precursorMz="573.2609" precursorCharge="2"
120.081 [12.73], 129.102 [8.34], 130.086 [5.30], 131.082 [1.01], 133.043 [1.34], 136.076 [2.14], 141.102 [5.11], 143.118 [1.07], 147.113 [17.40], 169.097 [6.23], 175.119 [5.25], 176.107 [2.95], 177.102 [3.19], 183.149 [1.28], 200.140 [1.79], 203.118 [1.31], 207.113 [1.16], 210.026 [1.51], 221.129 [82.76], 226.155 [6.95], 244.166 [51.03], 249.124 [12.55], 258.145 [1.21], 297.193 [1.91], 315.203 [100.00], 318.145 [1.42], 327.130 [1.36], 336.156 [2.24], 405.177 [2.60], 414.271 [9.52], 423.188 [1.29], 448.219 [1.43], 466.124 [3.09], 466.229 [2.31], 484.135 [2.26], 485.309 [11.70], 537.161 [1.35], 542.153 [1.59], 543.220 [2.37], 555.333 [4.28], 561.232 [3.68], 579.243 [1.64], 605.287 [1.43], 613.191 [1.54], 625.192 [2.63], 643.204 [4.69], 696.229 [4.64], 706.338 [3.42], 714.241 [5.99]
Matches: {"TFSSC[+47.9847]SAVAPK": 0.90}
Molecular formula: C47H76N12O19S | Calculated mass: 1144.5070 Da | Intensity explained: 85% | Cleavages seen: 8 of 10 | Order not shown by the fragments: T1-F2, C5-S6
Peaks accounted for: 147.11 is y1, 244.17 is y2, 315.20 is y3, 414.27 is y4, 485.31 is y5, 249.12 is b2, 336.16 is b3, 423.19 is b4, 129.10 is y1-H2O, 130.09 is y1-NH3, 226.16 is y2-H2O, 297.19 is y3-H2O, 318.15 is b3-H2O, 405.18 is b4-H2O, 643.20 is b6-H2O, 714.24 is b7-H2O, 221.13 is a2, 141.10 is int. AP-CO, 169.10 is int. AP, 258.15 is int. SAV, 120.08 is immonium F

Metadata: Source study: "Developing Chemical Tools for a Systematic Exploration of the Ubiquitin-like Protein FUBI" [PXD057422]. Derived from Homo sapiens. Recorded for this sample: strain: HEK293T; material: cell lysate pulldown; extract: neutravidin affinity pulldown. Cleavage enzyme: trypsin. Acquisition was done on Orbitrap Exploris 480. The peak lists were processed by MaxQuant, which moves fragments of known charge to their 1+ m/z.